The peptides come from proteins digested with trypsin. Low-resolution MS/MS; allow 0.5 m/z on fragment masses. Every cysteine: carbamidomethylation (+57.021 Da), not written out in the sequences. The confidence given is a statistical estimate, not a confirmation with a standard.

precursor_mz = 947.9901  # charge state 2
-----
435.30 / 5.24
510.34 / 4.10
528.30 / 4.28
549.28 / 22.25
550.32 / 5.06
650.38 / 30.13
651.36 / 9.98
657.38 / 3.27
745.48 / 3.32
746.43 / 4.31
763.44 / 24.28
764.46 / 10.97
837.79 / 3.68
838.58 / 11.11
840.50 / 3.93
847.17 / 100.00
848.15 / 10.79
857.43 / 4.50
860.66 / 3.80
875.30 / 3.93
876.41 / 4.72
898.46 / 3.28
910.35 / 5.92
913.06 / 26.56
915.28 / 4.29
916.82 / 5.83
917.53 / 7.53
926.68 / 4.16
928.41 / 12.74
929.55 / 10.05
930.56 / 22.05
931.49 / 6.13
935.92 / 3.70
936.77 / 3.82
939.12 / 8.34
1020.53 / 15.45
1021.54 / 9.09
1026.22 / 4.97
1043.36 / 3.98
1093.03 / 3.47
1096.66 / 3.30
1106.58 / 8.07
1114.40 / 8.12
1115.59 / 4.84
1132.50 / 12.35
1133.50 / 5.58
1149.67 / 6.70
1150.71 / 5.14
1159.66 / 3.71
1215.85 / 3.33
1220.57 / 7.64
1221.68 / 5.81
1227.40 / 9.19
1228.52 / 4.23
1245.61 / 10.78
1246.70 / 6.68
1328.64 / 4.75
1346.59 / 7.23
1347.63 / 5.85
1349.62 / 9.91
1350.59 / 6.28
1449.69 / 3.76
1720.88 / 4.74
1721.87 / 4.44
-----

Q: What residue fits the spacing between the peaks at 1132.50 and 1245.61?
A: Observed difference: 113.11. Matching residue: leucine or isoleucine (L/I). Residue mass: 113.08.

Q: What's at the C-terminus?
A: The residue is arginine (R).

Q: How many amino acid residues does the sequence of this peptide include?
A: Its length is 16 residues.

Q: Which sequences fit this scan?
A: TTPFVEAEAWLTNFLR (near certain, 99%)

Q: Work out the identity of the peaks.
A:
ion	m/z
y3	435.30
b5-H2O	528.30
y4	549.28
y4 isotope	550.32
y5	650.38
y5 isotope	651.36
b6-H2O	657.38
y6-H2O	745.48
y6	763.44
y6 isotope	764.46
y14^2+	847.17
b8-H2O	857.43
b8	875.30
b9-H2O	928.41
precursor-H2O^2+	939.12
y8	1020.53
y8 isotope	1021.54
b10-H2O	1114.40
b10-H2O isotope	1115.59
b10	1132.50
b10 isotope	1133.50
y9	1149.67
y9 isotope	1150.71
y10	1220.57
y10 isotope	1221.68
b11	1245.61
b11 isotope	1246.70
b12-H2O	1328.64
b12	1346.59
b12 isotope	1347.63
y11	1349.62
y11 isotope	1350.59
b15	1720.88
b15 isotope	1721.87

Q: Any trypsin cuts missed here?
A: No, none.

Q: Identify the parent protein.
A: Uncharacterized protein (A0A8W8ISU9), residues 270 to 285; the same sequence is also encoded elsewhere (other genes: 1).

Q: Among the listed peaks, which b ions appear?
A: b8, b10, b11, b12 and b15.